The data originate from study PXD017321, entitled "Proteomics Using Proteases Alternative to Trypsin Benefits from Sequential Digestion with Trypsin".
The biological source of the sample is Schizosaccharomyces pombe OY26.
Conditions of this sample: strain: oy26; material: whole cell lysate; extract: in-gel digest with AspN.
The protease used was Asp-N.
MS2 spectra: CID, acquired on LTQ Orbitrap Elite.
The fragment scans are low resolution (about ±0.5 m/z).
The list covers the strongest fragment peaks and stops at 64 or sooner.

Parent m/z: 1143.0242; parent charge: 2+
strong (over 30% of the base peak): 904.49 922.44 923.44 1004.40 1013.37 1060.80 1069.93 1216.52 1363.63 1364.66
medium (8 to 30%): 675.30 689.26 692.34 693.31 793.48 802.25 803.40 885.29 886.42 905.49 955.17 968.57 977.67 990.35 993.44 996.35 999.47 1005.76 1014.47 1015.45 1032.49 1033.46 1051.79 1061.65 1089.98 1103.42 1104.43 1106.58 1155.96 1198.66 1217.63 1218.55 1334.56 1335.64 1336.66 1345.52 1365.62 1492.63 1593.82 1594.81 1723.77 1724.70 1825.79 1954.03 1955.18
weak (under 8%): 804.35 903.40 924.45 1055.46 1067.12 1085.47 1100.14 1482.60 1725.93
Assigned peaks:
* 1363.63 = y12
* 1492.63 = y13
* 1593.82 = y14
* 1085.47 = y19 2+
* 692.34 = b6
* 793.48 = b7
* 922.44 = b8
* 1334.56 = b12
* 1723.77 = b15
* 977.67 = b17 2+
* 904.49 = b8-H2O
* 675.30 = b6-NH3 or y6
* 693.31 = b6 isotope
* 923.44 = b8 isotope
* 1335.64 = b12 isotope
* 1364.66 = y12 isotope
* 1594.81 = y14 isotope
Matches: {"DKYEGVTEPEGEFELTEAIE": "firm, 99%"}
Modifications: none
Formula: C100H149N21O40
Monoisotopic mass: 2284.0271 Da
Mass error: +3.0 ppm
Matched intensity: 42%
Neutral mass: 2284.034 Da
Order taken from the database: K2-V6, P9-E12, F13-L15, T16-E17, A18-E20